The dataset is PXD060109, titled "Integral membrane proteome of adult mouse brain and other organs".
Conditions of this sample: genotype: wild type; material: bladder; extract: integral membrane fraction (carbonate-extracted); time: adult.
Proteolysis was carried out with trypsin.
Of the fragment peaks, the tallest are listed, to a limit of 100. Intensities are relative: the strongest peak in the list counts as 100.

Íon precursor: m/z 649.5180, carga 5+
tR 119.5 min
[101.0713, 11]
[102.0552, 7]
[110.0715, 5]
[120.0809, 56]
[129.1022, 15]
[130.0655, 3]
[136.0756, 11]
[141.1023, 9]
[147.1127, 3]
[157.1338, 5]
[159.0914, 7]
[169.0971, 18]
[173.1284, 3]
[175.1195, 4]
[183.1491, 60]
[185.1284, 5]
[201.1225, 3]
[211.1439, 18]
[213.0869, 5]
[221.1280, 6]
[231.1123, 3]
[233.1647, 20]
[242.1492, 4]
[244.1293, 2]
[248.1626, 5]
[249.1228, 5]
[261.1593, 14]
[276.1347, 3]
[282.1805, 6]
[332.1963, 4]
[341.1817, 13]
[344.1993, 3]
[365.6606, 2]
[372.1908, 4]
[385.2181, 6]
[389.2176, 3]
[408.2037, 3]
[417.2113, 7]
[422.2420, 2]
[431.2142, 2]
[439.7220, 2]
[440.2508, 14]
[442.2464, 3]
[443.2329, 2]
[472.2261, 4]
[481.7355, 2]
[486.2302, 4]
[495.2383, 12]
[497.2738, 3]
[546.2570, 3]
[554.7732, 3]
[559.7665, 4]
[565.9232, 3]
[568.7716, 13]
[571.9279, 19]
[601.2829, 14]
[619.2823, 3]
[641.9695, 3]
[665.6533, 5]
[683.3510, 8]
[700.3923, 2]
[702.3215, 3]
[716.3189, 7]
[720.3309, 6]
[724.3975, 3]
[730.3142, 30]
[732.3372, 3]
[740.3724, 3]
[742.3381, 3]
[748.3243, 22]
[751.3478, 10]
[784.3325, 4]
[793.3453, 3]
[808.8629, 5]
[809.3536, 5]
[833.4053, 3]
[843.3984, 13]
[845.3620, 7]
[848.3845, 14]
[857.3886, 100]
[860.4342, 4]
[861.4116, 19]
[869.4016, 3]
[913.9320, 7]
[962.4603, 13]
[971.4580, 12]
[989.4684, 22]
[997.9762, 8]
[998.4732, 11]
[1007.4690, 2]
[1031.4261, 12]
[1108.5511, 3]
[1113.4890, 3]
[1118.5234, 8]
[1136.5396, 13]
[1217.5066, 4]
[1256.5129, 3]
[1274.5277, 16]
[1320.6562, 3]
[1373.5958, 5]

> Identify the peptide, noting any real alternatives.
EGFREEIQFIAPIPDKVGWGEEDSEHTK
Reliability: very strong, 99%

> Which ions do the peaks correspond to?
imm. Q 101.0713
a1 102.0552
imm. H 110.0715
imm. F 120.0809
y1-H2O 129.1022
internal AP-CO 141.1023
y1 147.1127
internal IA-CO 157.1338
imm. W 159.0914
internal AP 169.0971
internal PI-CO 183.1491
internal IA 185.1284
internal PI 211.1439
internal PD 213.0869
internal FI-CO 233.1647
internal IQ 242.1492
internal DK 244.1293
y2 248.1626
y4-NH3++ 249.1228
internal FI 261.1593
internal QF 276.1347
internal IAP 282.1805
internal FIA 332.1963
internal PDK 341.1817
b6-H2O++ 365.6606
y3 385.2181
internal IQF 389.2176
internal PDKV 440.2508
b4-H2O 472.2261
b8-H2O++ 486.2302
b8++ 495.2383
internal PDKVG 497.2738
b9-H2O++ 559.7665
b9++ 568.7716
y15+++ 571.9279
b5 619.2823
y17+++ 641.9695
y18+++ 665.6533
internal PDKVGW 683.3510
y6 716.3189
a6 720.3309
b6-H2O 730.3142
y13-H2O++ 742.3381
b6 748.3243
y13++ 751.3478
y14++ 808.8629
b7-H2O 843.3984
y7 845.3620
y15-H2O++ 848.3845
y15++ 857.3886
b7 861.4116
y16++ 913.9320
y17++ 962.4603
b8-H2O 971.4580
b8 989.4684
y18++ 997.9762
y18++ 13C 998.4732
y9 1031.4261
b9-H2O 1118.5234
b9 1136.5396
y10 1217.5066
y11-H2O 1256.5129
y11 1274.5277
b11 1320.6562
y12 1373.5958